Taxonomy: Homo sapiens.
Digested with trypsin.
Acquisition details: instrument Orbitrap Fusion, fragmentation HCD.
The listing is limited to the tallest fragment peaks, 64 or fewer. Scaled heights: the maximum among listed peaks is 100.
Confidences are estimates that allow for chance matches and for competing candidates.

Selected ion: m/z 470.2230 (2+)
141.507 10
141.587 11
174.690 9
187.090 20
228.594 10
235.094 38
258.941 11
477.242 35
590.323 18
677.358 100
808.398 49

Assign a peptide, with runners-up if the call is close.
MMSLSQSR
Chance of being right: 99%

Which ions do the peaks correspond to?
m/z 235.094: a2
m/z 477.242: y4
m/z 590.323: y5
m/z 677.358: y6
m/z 808.398: y7

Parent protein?
Receptor-interacting serine/threonine-protein kinase 2 (RIPK2, O43353), residues 172 to 179.

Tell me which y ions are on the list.
y4, y5, y6 and y7.